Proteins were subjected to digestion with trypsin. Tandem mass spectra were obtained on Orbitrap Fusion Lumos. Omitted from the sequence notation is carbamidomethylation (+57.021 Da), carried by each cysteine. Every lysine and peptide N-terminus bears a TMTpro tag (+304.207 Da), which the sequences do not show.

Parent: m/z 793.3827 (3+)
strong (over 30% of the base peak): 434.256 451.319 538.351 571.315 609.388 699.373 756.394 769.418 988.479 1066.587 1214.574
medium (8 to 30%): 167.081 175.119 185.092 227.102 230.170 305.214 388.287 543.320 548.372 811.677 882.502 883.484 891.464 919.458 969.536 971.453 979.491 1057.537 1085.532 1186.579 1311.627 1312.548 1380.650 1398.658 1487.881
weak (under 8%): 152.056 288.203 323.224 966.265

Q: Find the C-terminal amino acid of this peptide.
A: K = lysine.

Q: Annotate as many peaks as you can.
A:
| m/z | ion |
|---|---|
| 451.32 | y1 |
| 538.35 | y2 |
| 609.39 | y3 |
| 769.42 | y4 |
| 882.50 | y5 |
| 969.54 | y6 |
| 1066.59 | y7 |
| 434.26 | b1 |
| 571.32 | b2 |
| 699.37 | b3 |
| 756.39 | b4 |
| 919.46 | b5 |
| 1312.55 | b8 |
| 988.48 | b6-98 |
| 1085.53 | b7-98 |
| 1214.57 | b8-98 |
| 1311.63 | b9-98 |
| 1398.66 | b10-98 |
| 543.32 | a2 |
| 891.46 | a5 |
| 167.08 | internal-PS-18 |
| 185.09 | internal-PS |
| 227.10 | internal-PE |
| 305.21 | intact tag |

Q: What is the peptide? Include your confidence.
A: EHQGYS[+79.9663]PEPSICASK (near certain)

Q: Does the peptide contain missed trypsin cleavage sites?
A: No, none.

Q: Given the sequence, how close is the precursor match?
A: The m/z calculates to 793.3830, so the error is -0.3 ppm.

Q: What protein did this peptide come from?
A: Rearranged L-myc fusion sequence (Rlf, A2A7F4), residues 1032 to 1046.

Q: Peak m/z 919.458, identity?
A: The ion observed at m/z 919.458 is b5. It represents the first 5 residues (EHQGY), charge 1+.